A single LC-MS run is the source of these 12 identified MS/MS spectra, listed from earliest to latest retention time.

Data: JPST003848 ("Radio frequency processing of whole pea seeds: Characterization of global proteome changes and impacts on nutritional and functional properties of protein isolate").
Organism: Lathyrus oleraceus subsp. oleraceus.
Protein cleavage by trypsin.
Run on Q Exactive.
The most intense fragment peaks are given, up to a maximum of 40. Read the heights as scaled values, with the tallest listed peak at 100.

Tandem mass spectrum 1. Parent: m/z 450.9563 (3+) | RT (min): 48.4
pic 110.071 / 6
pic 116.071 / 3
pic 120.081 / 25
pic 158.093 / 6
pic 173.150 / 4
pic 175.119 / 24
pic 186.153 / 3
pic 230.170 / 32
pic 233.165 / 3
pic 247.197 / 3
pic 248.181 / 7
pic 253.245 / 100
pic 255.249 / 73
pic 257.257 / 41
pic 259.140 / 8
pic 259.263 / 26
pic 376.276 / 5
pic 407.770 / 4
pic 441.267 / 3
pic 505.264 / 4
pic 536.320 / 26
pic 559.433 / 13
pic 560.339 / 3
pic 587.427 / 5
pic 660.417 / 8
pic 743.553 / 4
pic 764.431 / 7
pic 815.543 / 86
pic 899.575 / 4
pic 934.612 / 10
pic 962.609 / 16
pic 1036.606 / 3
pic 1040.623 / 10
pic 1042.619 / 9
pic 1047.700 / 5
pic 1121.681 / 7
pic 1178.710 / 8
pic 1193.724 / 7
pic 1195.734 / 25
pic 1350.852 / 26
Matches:
1. (tmt)-K(tmt)LDFLTR (confidence 95%)
Precursor mass error: +2.5 ppm
Bonds covered: 4 of 6
Matched peaks:
* 815.543 = b_3
* 230.170 = intact tag
* 536.320 = y_4
* 1350.852 = parent
* 120.081 = imm(F)
* 175.119 = y_1
* 962.609 = b_4
* 559.433 = a_1
* 934.612 = a_4
* 259.140 = y_2-NH3
* 764.431 = y_6
* 158.093 = y_1-NH3
* 587.427 = b_1

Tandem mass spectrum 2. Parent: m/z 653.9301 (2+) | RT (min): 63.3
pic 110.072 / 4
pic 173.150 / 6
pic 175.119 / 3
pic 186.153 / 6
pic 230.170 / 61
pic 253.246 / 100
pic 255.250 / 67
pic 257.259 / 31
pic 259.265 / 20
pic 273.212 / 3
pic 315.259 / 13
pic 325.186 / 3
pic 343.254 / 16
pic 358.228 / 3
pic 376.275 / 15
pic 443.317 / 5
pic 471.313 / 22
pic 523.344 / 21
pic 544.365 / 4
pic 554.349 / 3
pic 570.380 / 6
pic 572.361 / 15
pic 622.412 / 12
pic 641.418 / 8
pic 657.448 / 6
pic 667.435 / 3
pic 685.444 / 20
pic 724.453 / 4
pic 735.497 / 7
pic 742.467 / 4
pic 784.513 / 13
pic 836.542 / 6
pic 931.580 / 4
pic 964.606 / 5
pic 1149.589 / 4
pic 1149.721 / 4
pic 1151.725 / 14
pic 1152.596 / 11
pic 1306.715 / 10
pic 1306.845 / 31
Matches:
1. (tmt)-LQTLVFK(tmt) (confidence 99%)
Precursor mass error: +2.3 ppm
Bonds covered: 6 of 6
Matched peaks:
* 230.170 = intact tag
* 1306.845 = parent
* 471.313 = b_2
* 523.344 = y_2
* 685.444 = b_4
* 343.254 = b_1
* 376.275 = y_1
* 572.361 = b_3
* 784.513 = b_5
* 315.259 = a_1
* 622.412 = y_3
* 735.497 = y_4
* 836.542 = y_5
* 657.448 = a_4
* 443.317 = a_2
* 964.606 = y_6
* 544.365 = a_3
* 931.580 = b_6
* 667.435 = b_4-H2O
* 554.349 = b_3-H2O

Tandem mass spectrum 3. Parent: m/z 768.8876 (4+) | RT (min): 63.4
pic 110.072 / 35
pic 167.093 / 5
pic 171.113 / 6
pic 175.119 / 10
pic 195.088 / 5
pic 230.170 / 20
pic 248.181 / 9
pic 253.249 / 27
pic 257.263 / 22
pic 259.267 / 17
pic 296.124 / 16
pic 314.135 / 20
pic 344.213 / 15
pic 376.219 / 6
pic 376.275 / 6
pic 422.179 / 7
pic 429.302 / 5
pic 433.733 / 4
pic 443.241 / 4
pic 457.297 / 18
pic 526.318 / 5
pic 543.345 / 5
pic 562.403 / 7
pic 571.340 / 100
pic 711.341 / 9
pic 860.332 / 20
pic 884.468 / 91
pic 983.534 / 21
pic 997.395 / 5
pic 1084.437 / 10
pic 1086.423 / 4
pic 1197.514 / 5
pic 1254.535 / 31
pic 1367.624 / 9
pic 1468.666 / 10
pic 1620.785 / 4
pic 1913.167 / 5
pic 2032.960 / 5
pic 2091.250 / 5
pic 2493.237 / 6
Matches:
1. [+229.1629]-NLNPTDVVALSGGHTIGISHC[+45.9877]SSFTNR (confidence 90%)
Matched peaks:
* 571.340 = b_3
* 884.468 = b_6
* 110.072 = imm(H)
* 1254.535 = y_11
* 983.534 = b_7
* 314.135 = int PTD
* 860.332 = y_7
* 230.170 = intact tag
* 457.297 = b_2
* 296.124 = int PTD-H2O
* 344.213 = b_1
* 1468.666 = y_13
* 1084.437 = y_9
* 175.119 = y_1
* 711.341 = y_6
* 1367.624 = y_12
* 171.113 = int VA
* 543.345 = a_3
* 167.093 = int GH-CO
* 429.302 = a_2
* 195.088 = int GH
* 997.395 = y_8
* 1197.514 = y_10

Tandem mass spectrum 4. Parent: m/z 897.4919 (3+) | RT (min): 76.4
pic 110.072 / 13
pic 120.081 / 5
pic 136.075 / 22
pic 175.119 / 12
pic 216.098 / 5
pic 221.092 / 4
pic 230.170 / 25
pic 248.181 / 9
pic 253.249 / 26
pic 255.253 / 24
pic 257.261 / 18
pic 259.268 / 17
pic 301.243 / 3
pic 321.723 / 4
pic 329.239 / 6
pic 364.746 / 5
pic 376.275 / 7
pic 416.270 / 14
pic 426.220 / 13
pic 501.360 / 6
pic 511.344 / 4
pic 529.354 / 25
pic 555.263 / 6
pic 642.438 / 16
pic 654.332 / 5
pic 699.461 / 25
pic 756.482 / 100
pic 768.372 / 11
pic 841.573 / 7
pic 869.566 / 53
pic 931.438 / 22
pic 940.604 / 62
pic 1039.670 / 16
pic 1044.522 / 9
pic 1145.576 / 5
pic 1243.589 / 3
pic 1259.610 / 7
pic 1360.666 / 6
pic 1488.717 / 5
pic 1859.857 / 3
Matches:
1. (tmt)-VSIIGGLAVYGATNTLYNVEGGHR (confidence 99%)
Precursor mass error: +5.5 ppm
Bonds covered: 20 of 23
Matched peaks:
* 756.482 = b_6
* 940.604 = b_8
* 869.566 = b_7
* 230.170 = intact tag
* 529.354 = b_3
* 699.461 = b_5
* 136.075 = imm(Y)
* 931.438 = y_8
* 642.438 = b_4
* 1039.670 = b_9
* 416.270 = b_2
* 426.220 = y_4
* 110.072 = imm(H)
* 175.119 = y_1
* 768.372 = y_7
* 1044.522 = y_9
* 1259.610 = y_11
* 841.573 = a_7
* 1360.666 = y_12
* 501.360 = a_3
* 329.239 = b_1
* 555.263 = y_5
* 654.332 = y_6
* 1145.576 = y_10
* 216.098 = int TN
* 1488.717 = y_14
* 221.092 = int YG
* 511.344 = b_3-H2O
* 301.243 = a_1

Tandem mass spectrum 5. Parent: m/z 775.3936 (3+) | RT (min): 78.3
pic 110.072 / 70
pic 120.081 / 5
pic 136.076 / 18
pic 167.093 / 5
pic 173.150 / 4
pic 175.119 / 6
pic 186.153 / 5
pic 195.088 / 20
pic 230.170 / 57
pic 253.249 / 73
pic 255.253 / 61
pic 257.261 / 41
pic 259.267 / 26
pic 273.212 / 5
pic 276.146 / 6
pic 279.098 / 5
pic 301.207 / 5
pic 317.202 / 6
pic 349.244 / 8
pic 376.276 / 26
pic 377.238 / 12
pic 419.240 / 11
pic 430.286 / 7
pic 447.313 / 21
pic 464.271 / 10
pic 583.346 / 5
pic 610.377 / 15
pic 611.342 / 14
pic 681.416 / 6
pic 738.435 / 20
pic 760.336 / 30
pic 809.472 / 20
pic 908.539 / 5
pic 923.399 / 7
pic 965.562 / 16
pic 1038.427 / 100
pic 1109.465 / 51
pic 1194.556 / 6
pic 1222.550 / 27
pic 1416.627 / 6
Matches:
1. [+229.1629]-FSFC[+45.9877]YDALHGVAGAYAK[+229.1629] (confidence 90%)
Matched peaks:
* 1038.427 = b_6
* 110.072 = imm(H)
* 230.170 = intact tag
* 1109.465 = b_7
* 760.336 = b_4
* 1222.550 = b_8
* 376.276 = y_1
* 447.313 = y_2
* 809.472 = y_6
* 738.435 = y_5
* 195.088 = int HG
* 136.076 = imm(Y)
* 965.562 = y_8
* 610.377 = y_3
* 611.342 = b_3
* 377.238 = b_1
* 464.271 = b_2
* 349.244 = a_1
* 923.399 = b_5
* 430.286 = y_2-NH3
* 1416.627 = b_10
* 681.416 = y_4
* 1194.556 = a_8
* 583.346 = a_3
* 279.098 = int YD
* 908.539 = y_7
* 167.093 = int HG-CO
* 120.081 = imm(F)

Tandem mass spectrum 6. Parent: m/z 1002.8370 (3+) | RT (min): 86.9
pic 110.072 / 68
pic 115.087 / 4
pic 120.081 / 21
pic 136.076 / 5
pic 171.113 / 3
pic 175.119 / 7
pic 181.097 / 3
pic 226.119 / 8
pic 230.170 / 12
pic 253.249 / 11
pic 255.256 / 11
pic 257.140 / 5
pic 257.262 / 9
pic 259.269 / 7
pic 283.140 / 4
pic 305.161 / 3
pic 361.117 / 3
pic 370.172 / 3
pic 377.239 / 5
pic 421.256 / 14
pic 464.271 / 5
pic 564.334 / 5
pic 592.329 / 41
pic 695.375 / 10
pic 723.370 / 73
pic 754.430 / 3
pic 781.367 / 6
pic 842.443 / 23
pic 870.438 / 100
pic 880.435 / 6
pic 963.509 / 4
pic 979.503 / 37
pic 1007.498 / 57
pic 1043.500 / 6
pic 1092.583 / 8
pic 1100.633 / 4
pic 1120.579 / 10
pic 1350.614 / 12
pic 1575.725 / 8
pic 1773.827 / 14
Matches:
1. (tmt)-FSQMFHLIPTPQGSYYVMNDVFR (confidence 99%)
Precursor mass error: +4.0 ppm
Bonds covered: 15 of 22
Matched peaks:
* 870.438 = b_5
* 723.370 = b_4
* 110.072 = imm(H)
* 1007.498 = b_6
* 592.329 = b_3
* 979.503 = a_6
* 842.443 = a_5
* 120.081 = imm(F)
* 1773.827 = y_15
* 421.256 = y_3
* 1350.614 = y_11
* 230.170 = intact tag
* 1120.579 = b_7
* 695.375 = a_4
* 1575.725 = y_13
* 226.119 = int PQ
* 1092.583 = a_7
* 175.119 = y_1
* 1043.500 = y_8
* 880.435 = y_7
* 781.367 = y_6
* 464.271 = b_2
* 564.334 = a_3
* 377.239 = b_1
* 136.076 = imm(Y)
* 283.140 = int PQG
* 305.161 = y_2-NH3
* 361.117 = int MND
* 370.172 = int PQGS

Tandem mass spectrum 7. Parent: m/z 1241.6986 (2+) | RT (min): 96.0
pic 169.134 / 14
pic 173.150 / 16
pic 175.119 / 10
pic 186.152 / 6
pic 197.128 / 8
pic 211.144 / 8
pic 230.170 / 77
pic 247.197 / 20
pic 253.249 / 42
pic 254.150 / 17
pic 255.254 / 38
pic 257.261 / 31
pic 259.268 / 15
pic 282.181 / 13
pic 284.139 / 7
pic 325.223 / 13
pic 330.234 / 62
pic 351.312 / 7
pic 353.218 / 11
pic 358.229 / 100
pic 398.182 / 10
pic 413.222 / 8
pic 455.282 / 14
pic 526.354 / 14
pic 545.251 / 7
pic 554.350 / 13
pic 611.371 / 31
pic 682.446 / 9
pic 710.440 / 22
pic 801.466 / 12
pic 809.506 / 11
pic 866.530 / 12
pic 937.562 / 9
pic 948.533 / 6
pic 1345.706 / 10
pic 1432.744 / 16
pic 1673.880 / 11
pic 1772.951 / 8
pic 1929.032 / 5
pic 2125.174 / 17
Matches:
1. (tmt)-QPVGVVGAISPWNFPLAMITR (confidence 99%)
Precursor mass error: +2.3 ppm
Bonds covered: 13 of 20
Matched peaks:
* 358.229 = b_1
* 230.170 = intact tag
* 330.234 = a_1
* 611.371 = b_4
* 710.440 = b_5
* 2125.174 = y_20
* 254.150 = int PVG
* 1432.744 = y_12
* 455.282 = b_2
* 526.354 = a_3
* 169.134 = int PV-CO
* 554.350 = b_3
* 282.181 = int PLA
* 866.530 = b_7
* 801.466 = y_7
* 353.218 = int PVGV
* 1673.880 = y_15
* 809.506 = b_6
* 1345.706 = y_11
* 175.119 = y_1
* 398.182 = int PWN
* 937.562 = b_8
* 682.446 = a_5
* 197.128 = int PV
* 211.144 = int PL
* 413.222 = int PLAM
* 1772.951 = y_16
* 284.139 = int PW
* 545.251 = int PWNF
* 948.533 = y_8
* 1929.032 = y_18

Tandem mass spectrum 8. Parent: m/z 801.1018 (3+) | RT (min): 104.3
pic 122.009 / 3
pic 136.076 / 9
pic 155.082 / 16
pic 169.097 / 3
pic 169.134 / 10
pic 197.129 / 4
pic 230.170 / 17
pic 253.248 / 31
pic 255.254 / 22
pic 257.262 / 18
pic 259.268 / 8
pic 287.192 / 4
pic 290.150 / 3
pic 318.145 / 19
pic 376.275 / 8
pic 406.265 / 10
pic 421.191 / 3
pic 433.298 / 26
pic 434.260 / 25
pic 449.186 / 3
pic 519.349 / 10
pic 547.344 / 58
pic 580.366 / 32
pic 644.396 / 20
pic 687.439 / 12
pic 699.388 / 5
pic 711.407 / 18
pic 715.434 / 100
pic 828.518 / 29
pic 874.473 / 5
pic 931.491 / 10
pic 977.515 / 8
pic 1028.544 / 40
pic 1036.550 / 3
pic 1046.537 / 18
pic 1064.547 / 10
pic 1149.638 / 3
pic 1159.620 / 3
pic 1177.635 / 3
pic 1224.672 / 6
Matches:
1. [+229.1629]-GFLPAIC[+45.9877]SLPVPGYMFGK[+229.1629] (confidence 90%)
Matched peaks:
* 715.434 = b_5
* 547.344 = b_3
* 1028.544 = y_7
* 580.366 = y_3
* 828.518 = b_6
* 433.298 = y_2
* 434.260 = b_2
* 644.396 = b_4
* 318.145 = int PGY
* 1046.537 = b_8-H2O
* 711.407 = y_4
* 230.170 = intact tag
* 155.082 = int PG
* 687.439 = a_5
* 519.349 = a_3
* 931.491 = y_6
* 406.265 = a_2
* 169.134 = int PV-CO
* 1064.547 = b_8
* 136.076 = imm(Y)
* 977.515 = b_7
* 376.275 = y_1
* 1224.672 = y_9
* 874.473 = y_5
* 287.192 = b_1
* 197.129 = int PV
* 1177.635 = b_9
* 1036.550 = a_8
* 1159.620 = b_9-H2O
* 1149.638 = a_9
* 449.186 = int PGYM
* 169.097 = int PA

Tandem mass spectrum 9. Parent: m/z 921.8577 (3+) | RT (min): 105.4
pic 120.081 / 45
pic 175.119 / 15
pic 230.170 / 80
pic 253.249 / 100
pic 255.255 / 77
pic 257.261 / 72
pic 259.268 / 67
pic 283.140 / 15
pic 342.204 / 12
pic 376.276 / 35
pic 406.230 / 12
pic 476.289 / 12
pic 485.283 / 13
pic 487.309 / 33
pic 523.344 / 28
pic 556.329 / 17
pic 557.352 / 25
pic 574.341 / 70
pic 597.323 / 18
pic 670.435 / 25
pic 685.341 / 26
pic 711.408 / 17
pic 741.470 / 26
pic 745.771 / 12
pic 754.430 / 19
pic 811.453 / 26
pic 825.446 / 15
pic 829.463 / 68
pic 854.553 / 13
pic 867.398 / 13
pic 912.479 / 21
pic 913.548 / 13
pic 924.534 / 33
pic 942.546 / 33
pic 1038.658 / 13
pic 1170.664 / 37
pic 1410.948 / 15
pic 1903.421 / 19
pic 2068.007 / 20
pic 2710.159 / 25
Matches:
1. (tmt)-SGLSPGTLLDVLDLGAISNGMFK(tmt) (confidence 90%)
Precursor mass error: +7.9 ppm
Bonds covered: 10 of 22
Matched peaks:
* 230.170 = intact tag
* 574.341 = b_4
* 829.463 = b_7
* 120.081 = imm(F)
* 1170.664 = b_10
* 376.276 = y_1
* 924.534 = b_8-H2O
* 487.309 = b_3
* 942.546 = b_8
* 523.344 = y_2
* 811.453 = b_7-H2O
* 912.479 = y_6
* 597.323 = int PGTLLD
* 711.408 = y_4
* 556.329 = b_4-H2O
* 825.446 = y_5
* 342.204 = int LLD

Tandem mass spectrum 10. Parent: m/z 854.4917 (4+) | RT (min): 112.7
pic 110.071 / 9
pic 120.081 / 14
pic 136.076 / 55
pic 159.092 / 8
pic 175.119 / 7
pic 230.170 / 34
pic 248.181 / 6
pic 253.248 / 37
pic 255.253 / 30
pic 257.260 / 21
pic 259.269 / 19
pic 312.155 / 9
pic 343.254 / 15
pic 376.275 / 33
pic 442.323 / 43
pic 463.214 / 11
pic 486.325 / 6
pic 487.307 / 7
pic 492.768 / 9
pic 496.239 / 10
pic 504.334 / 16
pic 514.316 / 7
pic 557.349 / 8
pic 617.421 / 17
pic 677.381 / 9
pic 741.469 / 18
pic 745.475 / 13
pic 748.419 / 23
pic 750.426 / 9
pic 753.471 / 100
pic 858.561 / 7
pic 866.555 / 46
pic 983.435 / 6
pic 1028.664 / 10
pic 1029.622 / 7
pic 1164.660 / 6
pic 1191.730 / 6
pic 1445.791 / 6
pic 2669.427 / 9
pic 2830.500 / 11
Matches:
1. [+229.1629]-IVPVDIYVPGC[+45.9877]PPTAEALLYGLLQLQK[+229.1629] (confidence 90%)
Matched peaks:
* 753.471 = b_5
* 136.076 = imm(Y)
* 866.555 = b_6
* 442.323 = b_2
* 230.170 = intact tag
* 376.275 = y_1
* 617.421 = y_3
* 504.334 = y_2
* 343.254 = b_1
* 745.475 = y_4
* 1028.664 = y_7
* 496.239 = int PPTAE
* 312.155 = int PVD
* 1029.622 = b_7
* 858.561 = y_5
* 487.307 = y_2-NH3
* 1191.730 = y_8
* 486.325 = y_6 2+

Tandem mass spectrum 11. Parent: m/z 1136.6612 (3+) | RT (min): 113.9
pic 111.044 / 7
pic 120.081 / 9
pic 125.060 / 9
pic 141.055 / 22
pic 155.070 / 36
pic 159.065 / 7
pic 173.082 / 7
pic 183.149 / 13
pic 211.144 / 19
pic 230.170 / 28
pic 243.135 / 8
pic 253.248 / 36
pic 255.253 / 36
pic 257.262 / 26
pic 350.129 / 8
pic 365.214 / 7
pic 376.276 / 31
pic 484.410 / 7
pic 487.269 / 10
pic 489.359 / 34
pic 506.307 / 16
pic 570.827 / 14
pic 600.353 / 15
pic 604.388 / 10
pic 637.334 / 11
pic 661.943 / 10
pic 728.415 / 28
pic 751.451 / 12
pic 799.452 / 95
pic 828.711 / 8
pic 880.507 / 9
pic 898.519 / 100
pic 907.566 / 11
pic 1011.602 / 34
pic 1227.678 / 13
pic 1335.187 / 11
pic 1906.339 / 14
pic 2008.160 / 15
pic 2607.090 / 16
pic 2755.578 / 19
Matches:
1. (tmt)-EQIQAVIEAGLIAPLVNLLQNAEFDIK(tmt) (confidence 90%)
Precursor mass error: +4.0 ppm
Bonds covered: 11 of 26
Matched peaks:
* 898.519 = b_6
* 799.452 = b_5
* 489.359 = y_2
* 1011.602 = b_7
* 376.276 = y_1
* 728.415 = b_4
* 230.170 = intact tag
* 211.144 = int PL
* 600.353 = b_3
* 183.149 = int PL-CO
* 751.451 = y_4
* 604.388 = y_3
* 487.269 = b_2
* 120.081 = imm(F)
* 880.507 = y_5
* 243.135 = int IE

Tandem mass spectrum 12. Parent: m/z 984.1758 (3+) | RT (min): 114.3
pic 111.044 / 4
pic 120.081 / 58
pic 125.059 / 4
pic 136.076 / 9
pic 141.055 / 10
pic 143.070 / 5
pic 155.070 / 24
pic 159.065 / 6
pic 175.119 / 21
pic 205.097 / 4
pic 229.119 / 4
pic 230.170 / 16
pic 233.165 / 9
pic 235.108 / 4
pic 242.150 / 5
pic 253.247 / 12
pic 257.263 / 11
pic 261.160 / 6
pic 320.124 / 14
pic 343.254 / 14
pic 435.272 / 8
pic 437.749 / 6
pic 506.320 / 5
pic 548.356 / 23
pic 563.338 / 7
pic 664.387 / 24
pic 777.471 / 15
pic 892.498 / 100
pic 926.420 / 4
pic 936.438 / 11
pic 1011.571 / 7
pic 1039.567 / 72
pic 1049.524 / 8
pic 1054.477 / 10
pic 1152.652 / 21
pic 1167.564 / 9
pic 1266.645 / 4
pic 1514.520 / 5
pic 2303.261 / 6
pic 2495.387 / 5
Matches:
1. [+229.1629]-IYGTIDFIFGDAAAVLQNC[+45.9877]DIFIR (confidence 90%)
Matched peaks:
* 892.498 = b_6
* 1039.567 = b_7
* 120.081 = imm(F)
* 664.387 = b_4
* 548.356 = y_4
* 1152.652 = b_8
* 175.119 = y_1
* 230.170 = intact tag
* 777.471 = b_5
* 320.124 = int FGD
* 343.254 = b_1
* 1054.477 = y_8
* 1167.564 = y_9
* 233.165 = int FI-CO
* 136.076 = imm(Y)
* 435.272 = y_3
* 1011.571 = a_7
* 563.338 = b_3
* 261.160 = int FI
* 242.150 = int LQ
* 506.320 = b_2
* 229.119 = int ID
* 205.097 = int FG
* 926.420 = y_7
* 1266.645 = y_10